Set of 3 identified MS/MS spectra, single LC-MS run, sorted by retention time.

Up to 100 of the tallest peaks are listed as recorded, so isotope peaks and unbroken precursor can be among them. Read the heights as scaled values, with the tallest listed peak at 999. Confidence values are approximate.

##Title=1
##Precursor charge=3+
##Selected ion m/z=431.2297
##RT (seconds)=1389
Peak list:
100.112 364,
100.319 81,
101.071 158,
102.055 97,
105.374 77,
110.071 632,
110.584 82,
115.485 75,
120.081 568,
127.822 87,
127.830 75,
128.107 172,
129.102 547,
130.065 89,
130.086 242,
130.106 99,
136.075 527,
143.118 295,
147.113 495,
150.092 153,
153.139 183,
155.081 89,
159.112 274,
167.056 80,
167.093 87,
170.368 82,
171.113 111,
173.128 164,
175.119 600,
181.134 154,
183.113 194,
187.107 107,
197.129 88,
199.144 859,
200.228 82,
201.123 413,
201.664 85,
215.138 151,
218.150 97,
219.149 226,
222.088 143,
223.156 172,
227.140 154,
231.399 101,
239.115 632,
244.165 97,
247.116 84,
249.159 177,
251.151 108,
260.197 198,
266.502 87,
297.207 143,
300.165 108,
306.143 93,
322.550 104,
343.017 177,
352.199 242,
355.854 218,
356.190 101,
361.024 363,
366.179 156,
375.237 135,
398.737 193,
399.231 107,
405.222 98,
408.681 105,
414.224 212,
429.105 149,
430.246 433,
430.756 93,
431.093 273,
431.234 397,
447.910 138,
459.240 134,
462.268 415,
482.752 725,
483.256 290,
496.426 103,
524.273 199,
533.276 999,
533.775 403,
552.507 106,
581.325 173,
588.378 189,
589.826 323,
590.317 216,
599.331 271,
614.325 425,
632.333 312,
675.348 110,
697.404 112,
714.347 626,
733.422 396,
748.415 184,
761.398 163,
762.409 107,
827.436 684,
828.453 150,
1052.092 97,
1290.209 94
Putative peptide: [Acetyl]-ALTHIDHSLSR (0.99)
Chemical formula: C55H90N18O18
Explained intensity: 40%
Organism: Homo sapiens
Residues the ladder does not order: L9-S10
Fragment assignments: 110.071 = imm H, 175.119 = y1, 199.144 = a2, 227.140 = b2, 300.165 = y5^2, 352.199 = int. LTH, 355.854 = y9^3, 356.190 = y9^3 iso1, 366.179 = int. HID, 375.237 = y3, 405.222 = y7-H2O^2, 414.224 = y7^2, 431.234 = p^3, 462.268 = y4, 482.752 = y8^2, 483.256 = y8^2 iso1, 524.273 = y9-H2O^2, 533.276 = y9^2, 533.775 = y9^2 iso1, 581.325 = y5-H2O, 589.826 = y10^2, 599.331 = y5, 675.348 = b6-H2O, 714.347 = y6, 827.436 = y7

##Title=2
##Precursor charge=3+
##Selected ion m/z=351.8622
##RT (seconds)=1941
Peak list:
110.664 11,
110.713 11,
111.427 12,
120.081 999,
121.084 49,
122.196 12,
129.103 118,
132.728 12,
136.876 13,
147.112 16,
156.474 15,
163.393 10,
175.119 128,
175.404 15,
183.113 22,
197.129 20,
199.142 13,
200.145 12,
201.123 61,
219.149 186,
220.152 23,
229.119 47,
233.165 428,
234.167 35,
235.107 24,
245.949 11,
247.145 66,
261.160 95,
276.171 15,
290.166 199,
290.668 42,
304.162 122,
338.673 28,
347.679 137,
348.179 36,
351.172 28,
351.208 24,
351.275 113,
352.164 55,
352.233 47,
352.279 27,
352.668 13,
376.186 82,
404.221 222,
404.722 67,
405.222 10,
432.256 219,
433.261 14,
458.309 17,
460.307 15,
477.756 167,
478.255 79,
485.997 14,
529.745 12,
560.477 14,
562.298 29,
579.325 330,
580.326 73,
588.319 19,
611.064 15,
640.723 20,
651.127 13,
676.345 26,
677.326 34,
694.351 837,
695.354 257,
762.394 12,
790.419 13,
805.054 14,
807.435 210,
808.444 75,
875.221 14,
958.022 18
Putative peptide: VFLDFKER (0.99)
Chemical formula: C50H76N12O13
Explained intensity: 86%
Organism: Homo sapiens
Residues the ladder does not order: none
Fragment assignments: 120.081 = imm F, 121.084 = imm F iso1, 175.119 = y1, 201.123 = int. LD-CO, 219.149 = a2, 220.152 = a2 iso1, 229.119 = int. LD, 233.165 = int. FL-CO, 234.167 = int. FL-CO iso1, 247.145 = b2, 261.160 = int. FL, 276.171 = int. FK, 290.166 = y4^2, 290.668 = y4^2 iso1, 304.162 = y2, 338.673 = y5-H2O^2, 347.679 = y5^2, 348.179 = y5^2 iso1, 376.186 = int. FLD, 404.221 = y6^2, 404.722 = y6^2 iso1, 405.222 = y6^2 iso2, 432.256 = y3, 433.261 = y3 iso1, 477.756 = y7^2, 478.255 = y7^2 iso1, 562.298 = y4-NH3, 579.325 = y4, 580.326 = y4 iso1, 676.345 = y5-H2O, 677.326 = y5-NH3, 694.351 = y5, 695.354 = y5 iso1, 807.435 = y6, 808.444 = y6 iso1

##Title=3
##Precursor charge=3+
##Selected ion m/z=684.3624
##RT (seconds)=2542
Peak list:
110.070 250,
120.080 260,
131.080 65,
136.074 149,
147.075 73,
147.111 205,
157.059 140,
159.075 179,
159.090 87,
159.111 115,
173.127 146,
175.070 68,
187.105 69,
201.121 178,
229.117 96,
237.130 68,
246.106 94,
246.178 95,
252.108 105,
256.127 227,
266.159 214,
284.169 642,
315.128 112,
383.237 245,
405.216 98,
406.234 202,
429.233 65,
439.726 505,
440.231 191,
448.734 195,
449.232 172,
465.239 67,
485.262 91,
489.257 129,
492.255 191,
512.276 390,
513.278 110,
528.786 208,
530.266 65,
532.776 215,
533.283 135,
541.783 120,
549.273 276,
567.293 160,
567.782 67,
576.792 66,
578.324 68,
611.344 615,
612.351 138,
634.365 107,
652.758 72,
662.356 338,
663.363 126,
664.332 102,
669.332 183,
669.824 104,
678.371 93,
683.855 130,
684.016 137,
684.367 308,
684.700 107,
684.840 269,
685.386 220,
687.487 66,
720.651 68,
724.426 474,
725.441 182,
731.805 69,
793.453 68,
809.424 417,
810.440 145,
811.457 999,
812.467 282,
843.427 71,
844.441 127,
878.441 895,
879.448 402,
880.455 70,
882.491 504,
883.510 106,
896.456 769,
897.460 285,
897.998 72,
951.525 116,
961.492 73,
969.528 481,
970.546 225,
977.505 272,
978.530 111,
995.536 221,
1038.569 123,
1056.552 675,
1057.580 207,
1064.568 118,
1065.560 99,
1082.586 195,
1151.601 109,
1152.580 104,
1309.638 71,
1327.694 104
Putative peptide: [Acetyl]-VNVHGIFSVSSASLVEVHK (0.90)
Chemical formula: C92H147N25O28
Explained intensity: 80%
Organism: Homo sapiens
Residues the ladder does not order: V1-N2, V3-H4
Fragment assignments: 110.070 = imm H, 120.080 = imm F, 131.080 = int. SA-CO, 147.075 = int. SS-CO, 147.111 = y1, 157.059 = int. SS-H2O, 159.075 = int. SA, 159.111 = int. SV-CO, 173.127 = int. SL-CO, 175.070 = int. SS, 187.105 = int. SV, 201.121 = int. SL, 229.117 = int. VE, 246.106 = int. SSA, 256.127 = b2, 266.159 = y2-H2O, 284.169 = y2, 383.237 = y3, 405.216 = b7^2, 406.234 = y7^2, 429.233 = int. SLVE, 439.726 = b8-H2O^2, 440.231 = b8-H2O^2 iso1, 448.734 = b8^2, 449.232 = b8^2 iso1, 465.239 = int. VEVH, 485.262 = y9^2, 489.257 = b9-H2O^2, 492.255 = b4, 512.276 = y4, 513.278 = y4 iso1, 528.786 = y10^2, 532.776 = b10-H2O^2, 533.283 = b10-H2O^2 iso1, 541.783 = b10^2, 549.273 = b5, 576.792 = b11-NH3^2, 578.324 = y11^2, 611.344 = y5, 612.351 = y5 iso1, 634.365 = a6, 662.356 = b6, 663.363 = b6 iso1, 664.332 = b13^2, 678.371 = p-H2O^3, 684.367 = p^3, 684.700 = p^3 iso1, 724.426 = y6, 793.453 = y7-H2O, 809.424 = b7, 811.457 = y7, 812.467 = y7 iso1, 878.441 = b8-H2O, 879.448 = b8-H2O iso1, 880.455 = b8-H2O iso2, 882.491 = y8, 896.456 = b8, 897.460 = b8 iso1, 951.525 = y9-H2O, 969.528 = y9, 977.505 = b9-H2O, 995.536 = b9, 1038.569 = y10-H2O, 1056.552 = y10, 1064.568 = b10-H2O, 1151.601 = b11-H2O, 1152.580 = b11-NH3, 1309.638 = b13-H2O

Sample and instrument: The sample analysed here came from Homo sapiens. The peptides result from digestion with trypsin. Fragmented by HCD.